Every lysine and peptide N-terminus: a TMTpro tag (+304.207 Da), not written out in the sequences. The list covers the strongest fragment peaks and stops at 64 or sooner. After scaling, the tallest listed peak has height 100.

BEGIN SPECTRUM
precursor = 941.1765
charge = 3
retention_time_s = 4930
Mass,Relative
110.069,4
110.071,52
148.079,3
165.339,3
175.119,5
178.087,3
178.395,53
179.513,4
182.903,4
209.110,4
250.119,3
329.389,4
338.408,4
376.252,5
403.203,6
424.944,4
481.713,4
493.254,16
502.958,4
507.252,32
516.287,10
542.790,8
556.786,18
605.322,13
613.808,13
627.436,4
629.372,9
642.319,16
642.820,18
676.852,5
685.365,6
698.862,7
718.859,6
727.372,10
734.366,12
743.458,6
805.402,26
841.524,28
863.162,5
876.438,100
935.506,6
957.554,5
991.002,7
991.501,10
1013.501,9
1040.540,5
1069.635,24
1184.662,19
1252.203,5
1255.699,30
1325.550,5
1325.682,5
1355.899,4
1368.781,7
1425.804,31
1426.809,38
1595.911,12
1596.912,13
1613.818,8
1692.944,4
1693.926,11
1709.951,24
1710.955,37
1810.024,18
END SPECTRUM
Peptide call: ANDEAAHVNGLGIADLDVLLGLNGR
Conf.: almost certain, 99%
Modifications: only the fixed ones
Share of listed intensity explained: 75%
Bonds covered: 19 of 24
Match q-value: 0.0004
From protein: Transcriptional activator protein CUP2 (CUP2, P15315)
Organism: Saccharomyces cerevisiae
Fragment annotation: 110.071: immonium H | 175.119: y1 | 376.252: b1 | 507.252: b7 2+ | 516.287: y5 | 556.786: b8 2+ | 605.322: b3 | 613.808: b9 2+ | 629.372: y6 | 642.319: b10 2+ | 642.820: b10 2+ isotope | 698.862: b11 2+ | 718.859: b12-NH3 2+ | 727.372: b12 2+ | 734.366: b4 | 805.402: b5 | 841.524: y8 | 876.438: b6 | 935.506: precursor-NH3 3+ | 991.002: b17 2+ | 991.501: b17 2+ isotope | 1013.501: b7 | 1040.540: b18 2+ | 1069.635: y10 | 1184.662: y11 | 1255.699: y12 | 1368.781: y13 | 1425.804: y14 | 1426.809: y14 isotope | 1595.911: y16 | 1596.912: y16 isotope | 1709.951: y17 | 1710.955: y17 isotope

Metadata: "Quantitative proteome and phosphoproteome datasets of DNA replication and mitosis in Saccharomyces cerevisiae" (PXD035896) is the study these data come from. The origin of the sample is Saccharomyces cerevisiae. Sample details: strain: W303; material: cells; genotype: wild type; medium: YEPD (yeast extract, peptone, glucose); method: TMT isobaric labelling. The proteins were cleaved with trypsin. Fragmentation mode: HCD.